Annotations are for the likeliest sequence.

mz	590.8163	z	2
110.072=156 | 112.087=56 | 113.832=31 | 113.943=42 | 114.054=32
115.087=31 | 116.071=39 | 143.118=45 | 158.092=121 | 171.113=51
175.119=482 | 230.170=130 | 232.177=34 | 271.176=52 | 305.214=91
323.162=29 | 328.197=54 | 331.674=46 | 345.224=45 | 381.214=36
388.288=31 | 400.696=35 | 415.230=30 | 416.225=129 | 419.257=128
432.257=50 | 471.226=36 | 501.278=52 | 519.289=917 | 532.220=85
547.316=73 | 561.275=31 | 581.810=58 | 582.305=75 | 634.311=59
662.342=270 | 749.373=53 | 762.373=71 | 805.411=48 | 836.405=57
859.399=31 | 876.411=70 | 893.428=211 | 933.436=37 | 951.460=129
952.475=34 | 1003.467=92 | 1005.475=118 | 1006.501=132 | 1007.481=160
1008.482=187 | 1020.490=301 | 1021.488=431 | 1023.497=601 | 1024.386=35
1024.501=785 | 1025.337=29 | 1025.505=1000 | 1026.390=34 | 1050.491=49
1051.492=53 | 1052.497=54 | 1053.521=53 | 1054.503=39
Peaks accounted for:
mz,ion
112.087,immonium R-NH3
158.092,y1-NH3
175.119,y1
271.176,y2-NH3
305.214,intact tag
328.197,y3-NH3
345.224,y3
415.230,y4-NH3
419.257,b1
432.257,y4
501.278,y5-H2O
519.289,y5
547.316,b2
581.810,precursor-H2O++
582.305,precursor-NH3++
634.311,y6
662.342,b3
749.373,b4
762.373,y7
836.405,b5
893.428,b6
First choice: (+304.21)-NQDSSGIR
Estimated confidence: near certain, 99%
Modified residues: a TMTpro tag on the N-terminus | Monoisotopic mass: 1179.6169 Da | Mass error: +1.0 ppm | Explained intensity: 35% | Bonds covered: 7 of 7 | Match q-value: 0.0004 | Taxon: Arabidopsis thaliana | Measured neutral mass: 1179.618 Da | Order not fixed by the main ion series: none

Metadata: Sample species: Arabidopsis thaliana. Recorded for this sample: material: seedlings; medium: MS solid medium. The peptides result from digestion with trypsin. MS instrument: Q Exactive HF | fragmentation: HCD.